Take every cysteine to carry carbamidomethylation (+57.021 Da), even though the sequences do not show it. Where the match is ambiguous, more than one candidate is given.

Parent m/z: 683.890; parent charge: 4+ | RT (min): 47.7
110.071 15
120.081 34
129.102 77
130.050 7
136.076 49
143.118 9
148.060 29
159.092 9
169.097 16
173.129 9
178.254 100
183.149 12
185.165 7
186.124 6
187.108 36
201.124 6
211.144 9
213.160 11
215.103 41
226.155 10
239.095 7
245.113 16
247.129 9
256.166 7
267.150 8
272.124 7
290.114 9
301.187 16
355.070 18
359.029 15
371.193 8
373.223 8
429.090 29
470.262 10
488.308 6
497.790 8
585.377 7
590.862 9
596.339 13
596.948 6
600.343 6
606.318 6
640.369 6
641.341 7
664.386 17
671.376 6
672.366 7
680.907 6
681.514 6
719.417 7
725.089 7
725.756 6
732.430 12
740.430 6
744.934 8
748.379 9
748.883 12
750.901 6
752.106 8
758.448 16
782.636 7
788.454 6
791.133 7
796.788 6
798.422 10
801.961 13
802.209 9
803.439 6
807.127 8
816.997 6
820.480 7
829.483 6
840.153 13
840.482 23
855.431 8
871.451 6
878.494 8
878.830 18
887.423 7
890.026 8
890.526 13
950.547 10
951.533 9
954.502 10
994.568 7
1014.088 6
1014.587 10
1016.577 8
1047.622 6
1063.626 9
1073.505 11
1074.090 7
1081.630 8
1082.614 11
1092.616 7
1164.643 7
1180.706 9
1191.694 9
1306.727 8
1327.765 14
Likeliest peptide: VDVGVVHFTPLIQPKIEQPFKLVE [confident, 99%]
Modified residues: none | Chemical formula: C130H206N30O34 | Monoisotopic mass: 2731.5313 Da | Measured neutral mass: 2731.531 Da | Residues the ladder does not order: F8-T9, P10-L11, I12-Q13, P14-Q18, P19-F20, K21-L22
Identified fragments:
ion	m/z
y1	148.06
y2	247.13
y4	488.31
y6	732.43
y11	1327.77
y11++	664.39
y15++	890.03
y17++	1014.09
y18++	1082.61
y21+++	807.13
y22+++	840.15
y23+++	878.49
b2	215.10
b4	371.19
b5	470.26
b9	954.50
b11	1164.64
b22+++	829.48
y1-H2O	130.05
y18-NH3++	1074.09
a2	187.11
VGV internal	256.17
DVG internal	272.12
PFK internal	373.22
PFKLV internal	585.38
PKIEQ internal	596.34
immonium H	110.07
immonium F	120.08
y22+++ M+1	840.48
y23+++ M+1	878.83
y15++ M+1	890.53
y17++ M+1	1014.59

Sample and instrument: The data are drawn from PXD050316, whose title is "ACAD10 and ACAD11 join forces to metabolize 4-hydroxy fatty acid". Species of origin: Homo sapiens. Experimental condition: material: cell lysate affinity pull-down; extract: anti-HA pull-down. The proteins underwent Glu-C digestion. Fragmentation: HCD; instrument: Orbitrap Fusion Lumos.